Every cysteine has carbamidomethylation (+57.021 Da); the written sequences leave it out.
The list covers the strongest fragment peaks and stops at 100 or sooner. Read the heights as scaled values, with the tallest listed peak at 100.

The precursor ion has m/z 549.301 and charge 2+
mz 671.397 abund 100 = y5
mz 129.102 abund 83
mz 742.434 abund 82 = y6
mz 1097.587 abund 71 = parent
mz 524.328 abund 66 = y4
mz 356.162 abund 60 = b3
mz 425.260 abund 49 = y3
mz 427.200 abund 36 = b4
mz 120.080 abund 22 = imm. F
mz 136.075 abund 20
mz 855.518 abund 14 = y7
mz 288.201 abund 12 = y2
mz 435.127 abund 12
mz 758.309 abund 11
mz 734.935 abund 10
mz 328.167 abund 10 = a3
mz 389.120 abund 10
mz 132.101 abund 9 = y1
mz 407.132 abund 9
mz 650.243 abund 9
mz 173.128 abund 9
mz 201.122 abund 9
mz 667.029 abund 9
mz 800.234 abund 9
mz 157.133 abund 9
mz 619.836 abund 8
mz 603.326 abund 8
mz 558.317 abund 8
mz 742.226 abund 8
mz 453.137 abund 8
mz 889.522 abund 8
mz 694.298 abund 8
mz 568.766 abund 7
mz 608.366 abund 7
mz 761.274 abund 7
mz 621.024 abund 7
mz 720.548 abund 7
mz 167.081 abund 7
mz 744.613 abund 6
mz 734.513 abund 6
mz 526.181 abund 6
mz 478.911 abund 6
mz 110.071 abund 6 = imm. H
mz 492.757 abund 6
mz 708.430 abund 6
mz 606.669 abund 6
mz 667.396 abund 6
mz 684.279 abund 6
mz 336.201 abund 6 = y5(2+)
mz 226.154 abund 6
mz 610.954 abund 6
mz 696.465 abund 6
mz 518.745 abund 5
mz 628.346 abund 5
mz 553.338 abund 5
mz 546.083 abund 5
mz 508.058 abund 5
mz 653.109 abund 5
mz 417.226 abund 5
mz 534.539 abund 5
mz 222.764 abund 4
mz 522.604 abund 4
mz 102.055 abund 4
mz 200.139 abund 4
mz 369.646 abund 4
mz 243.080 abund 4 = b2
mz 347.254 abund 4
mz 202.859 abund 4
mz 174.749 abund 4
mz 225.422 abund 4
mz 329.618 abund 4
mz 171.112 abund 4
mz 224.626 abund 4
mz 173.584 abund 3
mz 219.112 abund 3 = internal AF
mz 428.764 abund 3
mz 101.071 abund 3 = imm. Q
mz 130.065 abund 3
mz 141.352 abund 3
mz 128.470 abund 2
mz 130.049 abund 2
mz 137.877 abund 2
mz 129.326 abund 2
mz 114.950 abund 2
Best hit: [Gln->pyro-Glu]-QMLAFVHRL (prob. 0.99)
Formula: C51H80N14O11S
Calculated monoisotopic mass: 1096.5852 Da
Protein match: ARF GTPase-activating protein GIT2 (GIT2, Q14161)
Residues: 112-120
Order taken from the database: Q1-M2

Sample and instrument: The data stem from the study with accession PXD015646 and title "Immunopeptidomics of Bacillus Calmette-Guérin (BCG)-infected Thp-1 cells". PMA-differentiated THP-1 cells infected with BCG-GFP; lysis, immunoprecipitation with W6/32 (HLA class I), acid elution, RP-HPLC cleanup into two pooled fractions (odd/even); nanoLC-MS/MS on Orbitrap Fusion Lumos, HCD, searched with no enzyme specificity. Recorded for this sample: organism: Homo sapiens infected with Mycobacterium bovis BCG; strain: THP-1; material: macrophage-like cells (PMA-differentiated); treatment: infection with BCG-GFP; extract: HLA class I-bound peptides (W6/32 immunoprecipitation); fraction: pooled odd HPLC fractions. Note that the peptides were measured with no protease digestion. The experiment used Orbitrap Fusion Lumos as its mass spectrometer.